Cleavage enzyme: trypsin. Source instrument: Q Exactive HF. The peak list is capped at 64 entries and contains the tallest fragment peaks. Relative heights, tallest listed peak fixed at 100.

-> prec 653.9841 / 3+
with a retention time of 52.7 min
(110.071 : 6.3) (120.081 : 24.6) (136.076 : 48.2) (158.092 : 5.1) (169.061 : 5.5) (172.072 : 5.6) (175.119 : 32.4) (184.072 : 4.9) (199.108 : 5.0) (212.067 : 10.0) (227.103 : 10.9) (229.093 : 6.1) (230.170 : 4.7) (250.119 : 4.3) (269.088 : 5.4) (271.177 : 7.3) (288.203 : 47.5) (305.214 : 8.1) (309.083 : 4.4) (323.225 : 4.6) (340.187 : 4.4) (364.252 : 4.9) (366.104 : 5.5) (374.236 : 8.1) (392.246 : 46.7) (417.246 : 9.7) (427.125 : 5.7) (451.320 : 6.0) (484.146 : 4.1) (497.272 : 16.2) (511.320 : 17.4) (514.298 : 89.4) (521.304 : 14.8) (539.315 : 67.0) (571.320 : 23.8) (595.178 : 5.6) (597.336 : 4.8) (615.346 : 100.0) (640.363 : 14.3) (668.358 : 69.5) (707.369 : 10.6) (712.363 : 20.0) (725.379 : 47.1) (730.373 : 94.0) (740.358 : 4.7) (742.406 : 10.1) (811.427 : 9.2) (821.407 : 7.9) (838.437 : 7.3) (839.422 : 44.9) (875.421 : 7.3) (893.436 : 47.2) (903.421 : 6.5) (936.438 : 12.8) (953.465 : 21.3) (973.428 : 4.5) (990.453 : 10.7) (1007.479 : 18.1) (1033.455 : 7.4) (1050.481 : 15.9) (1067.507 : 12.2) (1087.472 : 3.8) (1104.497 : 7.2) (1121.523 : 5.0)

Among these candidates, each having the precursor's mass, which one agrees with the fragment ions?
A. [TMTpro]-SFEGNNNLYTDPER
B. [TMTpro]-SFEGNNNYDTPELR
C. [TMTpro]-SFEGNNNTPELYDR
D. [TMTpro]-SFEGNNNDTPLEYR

[TMTpro]-SFEGNNNYDTPELR, listed as B.

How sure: almost certain
Fragment ions: 120.081 -> imm(F), 136.076 -> imm(Y), 158.092 -> y(1)-NH3, 172.072 -> internal GN, 175.119 -> y(1), 199.108 -> internal TP, 227.103 -> internal PE, 229.093 -> internal NN, 271.177 -> y(2)-NH3, 288.203 -> y(2), 305.214 -> intact tag, 340.187 -> internal PEL, 364.252 -> a(1), 392.246 -> b(1), 417.246 -> y(3), 497.272 -> y(4)-NH3, 511.320 -> a(2), 514.298 -> y(4), 521.304 -> b(2)-H2O, 539.315 -> b(2), 597.336 -> y(5)-H2O, 615.346 -> y(5), 640.363 -> a(3), 668.358 -> b(3), 707.369 -> b(4)-H2O, 712.363 -> y(6)-H2O, 725.379 -> b(4), 730.373 -> y(6), 811.427 -> a(5), 821.407 -> b(5)-H2O, 839.422 -> b(5), 875.421 -> y(7)-H2O, 893.436 -> y(7), 936.438 -> b(6)-NH3, 953.465 -> b(6), 990.453 -> y(8)-NH3, 1007.479 -> y(8), 1050.481 -> b(7)-NH3, 1067.507 -> b(7), 1104.497 -> y(9)-NH3, 1121.523 -> y(9)